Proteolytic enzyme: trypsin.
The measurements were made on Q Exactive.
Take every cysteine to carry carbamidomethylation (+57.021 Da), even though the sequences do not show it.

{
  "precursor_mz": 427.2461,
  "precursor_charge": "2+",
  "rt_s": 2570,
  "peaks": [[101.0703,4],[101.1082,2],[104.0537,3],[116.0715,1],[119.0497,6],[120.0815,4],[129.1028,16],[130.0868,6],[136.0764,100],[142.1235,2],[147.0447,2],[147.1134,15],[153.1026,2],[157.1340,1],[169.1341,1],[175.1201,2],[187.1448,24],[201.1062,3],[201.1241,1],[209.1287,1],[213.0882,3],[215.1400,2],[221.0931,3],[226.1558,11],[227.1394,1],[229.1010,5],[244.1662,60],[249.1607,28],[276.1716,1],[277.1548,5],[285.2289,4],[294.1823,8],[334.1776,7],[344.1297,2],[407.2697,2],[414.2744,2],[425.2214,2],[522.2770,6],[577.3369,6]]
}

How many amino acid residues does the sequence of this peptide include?
Peptide length = 7 residues.

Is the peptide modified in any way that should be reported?
None to report.

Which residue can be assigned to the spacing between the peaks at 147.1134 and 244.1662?
The difference is 97.0528, which corresponds to proline (P), residue mass 97.0528.

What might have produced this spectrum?
YLYGIPK
Probability: 0.98

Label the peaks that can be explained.
y1+ at 147.1134, y2+ at 244.1662, y4+ at 414.2744, y5+ at 577.3369, b2+ at 277.1548, y1-H2O+ at 129.1028, y1-NH3+ at 130.0868, y2-H2O+ at 226.1558, y2-NH3+ at 227.1394, a2+ at 249.1607, int. YG at 221.0931, int. LYG at 334.1776, K immonium at 101.1082, Y immonium at 136.0764

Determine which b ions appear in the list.
b2.

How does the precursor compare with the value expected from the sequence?
We calculate m/z 427.2445, so the error is +3.6 ppm.